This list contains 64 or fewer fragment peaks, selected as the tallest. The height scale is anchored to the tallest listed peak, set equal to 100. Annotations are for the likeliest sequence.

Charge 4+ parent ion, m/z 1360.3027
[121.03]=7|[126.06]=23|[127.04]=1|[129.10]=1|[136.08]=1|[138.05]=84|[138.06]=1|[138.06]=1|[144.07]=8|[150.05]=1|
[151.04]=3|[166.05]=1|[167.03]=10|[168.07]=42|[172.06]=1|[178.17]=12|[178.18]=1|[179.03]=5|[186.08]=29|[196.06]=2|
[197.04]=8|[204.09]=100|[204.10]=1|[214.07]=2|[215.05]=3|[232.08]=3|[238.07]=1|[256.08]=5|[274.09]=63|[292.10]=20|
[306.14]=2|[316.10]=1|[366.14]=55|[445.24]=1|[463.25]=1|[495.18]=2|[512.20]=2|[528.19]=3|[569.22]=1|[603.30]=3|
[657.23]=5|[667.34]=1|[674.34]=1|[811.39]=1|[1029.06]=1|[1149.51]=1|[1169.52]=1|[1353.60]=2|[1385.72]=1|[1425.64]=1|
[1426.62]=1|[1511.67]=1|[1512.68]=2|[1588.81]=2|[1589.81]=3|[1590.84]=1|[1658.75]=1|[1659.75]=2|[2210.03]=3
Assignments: none made
Assignment: no confident match
Precursor neutral mass: 5437.182 Da

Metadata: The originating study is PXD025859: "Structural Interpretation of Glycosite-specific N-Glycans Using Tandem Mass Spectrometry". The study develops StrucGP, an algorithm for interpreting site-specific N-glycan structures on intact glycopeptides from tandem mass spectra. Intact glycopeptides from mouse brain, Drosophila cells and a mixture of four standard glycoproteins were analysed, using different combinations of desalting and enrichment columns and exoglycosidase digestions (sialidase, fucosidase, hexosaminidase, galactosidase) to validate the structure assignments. Proteins reduced (DTT), alkylated (iodoacetamide), trypsin digested twice, desalted on C18/HLB; intact glycopeptides enriched by Oasis MAX and/or ZIC-HILIC in different orders; some treated with exoglycosidases; LC-MS/MS on Orbitrap Fusion Lumos with stepped collision energy. Recorded for this sample: organism: Mus musculus; material: brain; treatment: untreated; extract: C18 desalting, MAX then HILIC glycopeptide enrichment. Digest: trypsin. Note that the data were acquired on Orbitrap Fusion Lumos with HCD fragmentation.